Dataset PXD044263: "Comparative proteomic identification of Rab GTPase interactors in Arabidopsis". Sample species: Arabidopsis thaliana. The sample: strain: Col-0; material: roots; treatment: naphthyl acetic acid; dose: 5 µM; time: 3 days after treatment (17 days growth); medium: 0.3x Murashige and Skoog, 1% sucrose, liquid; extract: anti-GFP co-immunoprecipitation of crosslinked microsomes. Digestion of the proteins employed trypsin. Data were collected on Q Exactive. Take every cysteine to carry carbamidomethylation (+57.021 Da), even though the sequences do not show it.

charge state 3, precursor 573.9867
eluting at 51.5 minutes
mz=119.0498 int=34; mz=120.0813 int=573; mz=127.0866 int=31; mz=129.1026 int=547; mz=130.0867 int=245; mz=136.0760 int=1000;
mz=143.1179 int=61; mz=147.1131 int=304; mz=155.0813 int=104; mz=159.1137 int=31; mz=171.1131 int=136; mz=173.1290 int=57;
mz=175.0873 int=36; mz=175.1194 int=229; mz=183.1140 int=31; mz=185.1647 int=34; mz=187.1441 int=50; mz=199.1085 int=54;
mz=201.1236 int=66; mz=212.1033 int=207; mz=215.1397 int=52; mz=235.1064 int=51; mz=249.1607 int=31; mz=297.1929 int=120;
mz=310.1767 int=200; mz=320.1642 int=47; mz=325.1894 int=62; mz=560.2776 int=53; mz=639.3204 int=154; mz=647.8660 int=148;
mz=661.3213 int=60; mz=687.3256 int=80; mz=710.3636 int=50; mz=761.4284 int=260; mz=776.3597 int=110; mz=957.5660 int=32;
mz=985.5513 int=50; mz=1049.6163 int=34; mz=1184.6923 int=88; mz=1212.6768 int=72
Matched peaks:
127.0866 internal PG-CO
129.1026 y1-H2O+
130.0867 y1-NH3+
136.0760 Y immonium
147.1131 y1+
155.0813 internal PG
171.1131 a2+
187.1441 internal LT-CO
199.1085 b2+
212.1033 internal PGG
215.1397 internal LT
310.1767 y2+
325.1894 internal PGGL
560.2776 y4+
647.8660 y11++
661.3213 y5+
761.4284 y14++
Proposed sequence: TPGGLPARPVLTSYYK, fairly high
PTMs: none; Monoisotopic mass: 1718.9356 Da; Mass error: +1.6 ppm; Share of listed intensity explained: 63%; Bond coverage: 6 of 15; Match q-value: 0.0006; Order not shown by the fragments: T1-P2, G3-L5, P6-L11, S13-Y14